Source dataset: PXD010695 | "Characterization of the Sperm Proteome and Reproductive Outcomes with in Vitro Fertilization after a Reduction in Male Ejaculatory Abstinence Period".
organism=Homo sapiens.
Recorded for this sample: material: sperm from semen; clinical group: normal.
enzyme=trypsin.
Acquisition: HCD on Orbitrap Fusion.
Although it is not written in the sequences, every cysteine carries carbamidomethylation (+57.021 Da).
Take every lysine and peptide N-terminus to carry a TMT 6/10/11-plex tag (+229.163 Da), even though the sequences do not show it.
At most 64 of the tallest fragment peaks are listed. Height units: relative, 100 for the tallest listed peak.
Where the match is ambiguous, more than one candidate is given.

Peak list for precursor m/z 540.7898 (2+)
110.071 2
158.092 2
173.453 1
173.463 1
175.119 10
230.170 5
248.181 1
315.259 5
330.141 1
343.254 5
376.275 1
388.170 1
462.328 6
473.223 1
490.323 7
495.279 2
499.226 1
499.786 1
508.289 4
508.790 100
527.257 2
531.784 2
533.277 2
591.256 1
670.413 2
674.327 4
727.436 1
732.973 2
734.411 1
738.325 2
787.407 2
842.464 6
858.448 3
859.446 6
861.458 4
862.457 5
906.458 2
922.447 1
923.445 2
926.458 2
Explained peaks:
m/z 158.092: y1-NH3
m/z 175.119: y1
m/z 230.170: tag ion
m/z 315.259: a1
m/z 330.141: y3-NH3
m/z 343.254: b1
m/z 462.328: a2
m/z 490.323: b2
m/z 508.790: p-CH4SO^2+
m/z 527.257: y5-CH4SO
m/z 531.784: p-H2O^2+
m/z 591.256: y5
m/z 670.413: b4-CH4SO
m/z 674.327: y6-CH4SO
m/z 727.436: b5-CH4SO
m/z 734.411: b4
m/z 738.325: y6
m/z 842.464: b6-CH4SO
m/z 906.458: b6
Matches:
#1 IFPM[Oxidation]GDR | 0.99
Mods: oxidation on M4; Error: +1.3 ppm; Bond coverage: 4 of 6; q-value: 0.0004; Taxon: Homo sapiens; Observed mass: 1079.565 Da; Residues the ladder does not order: P3-M4, G5-D6